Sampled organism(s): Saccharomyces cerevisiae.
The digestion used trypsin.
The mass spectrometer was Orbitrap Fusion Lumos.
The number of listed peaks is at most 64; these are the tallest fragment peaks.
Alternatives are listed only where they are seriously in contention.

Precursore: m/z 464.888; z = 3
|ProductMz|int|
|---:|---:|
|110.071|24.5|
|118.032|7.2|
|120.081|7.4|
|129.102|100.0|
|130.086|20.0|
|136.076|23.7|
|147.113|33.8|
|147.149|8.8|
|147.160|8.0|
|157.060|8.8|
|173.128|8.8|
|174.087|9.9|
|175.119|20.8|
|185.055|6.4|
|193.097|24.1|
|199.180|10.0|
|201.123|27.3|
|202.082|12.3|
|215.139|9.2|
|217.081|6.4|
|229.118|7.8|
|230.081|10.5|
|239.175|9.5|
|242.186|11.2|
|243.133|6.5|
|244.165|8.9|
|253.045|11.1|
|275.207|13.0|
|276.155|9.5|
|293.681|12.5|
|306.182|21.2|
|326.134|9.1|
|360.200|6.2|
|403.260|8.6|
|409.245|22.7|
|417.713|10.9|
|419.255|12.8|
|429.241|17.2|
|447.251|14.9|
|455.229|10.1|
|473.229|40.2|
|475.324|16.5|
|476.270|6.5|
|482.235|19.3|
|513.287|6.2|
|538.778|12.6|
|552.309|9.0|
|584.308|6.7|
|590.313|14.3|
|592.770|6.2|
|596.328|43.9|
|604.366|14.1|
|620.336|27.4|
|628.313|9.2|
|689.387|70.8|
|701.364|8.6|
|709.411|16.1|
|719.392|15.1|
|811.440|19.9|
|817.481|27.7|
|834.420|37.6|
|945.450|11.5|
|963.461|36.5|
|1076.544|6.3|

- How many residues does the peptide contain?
  Residue count: 12.

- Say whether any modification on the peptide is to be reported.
  The answer is no.

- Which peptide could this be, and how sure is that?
  #1 NSDLEDDESLKK 0.99

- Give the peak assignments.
  y1+ 147.113, y2+ 275.207, y4+ 475.324, y5+ 604.366, y6+ 719.392, y6++ 360.200, y7+ 834.420, y7++ 417.713, y8+ 963.461, y8++ 482.235, y9+ 1076.544, y9++ 538.778, b2+ 202.082, y1-H2O+ 129.102, y1-NH3+ 130.086, y5-H2O++ 293.681, y8-H2O+ 945.450, y8-H2O++ 473.229, b2-NH3+ 185.055, a2+ 174.087

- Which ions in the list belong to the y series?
  y1, y2, y4, y5, y6, y7, y8 and y9.

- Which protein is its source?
  Silent chromatin protein ESC1 (ESC1, Q03661), residues 910 to 921.

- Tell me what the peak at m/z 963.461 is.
  m/z 963.461 represents y8+, namely the last 8 residues (EDDESLKK), charge 1+.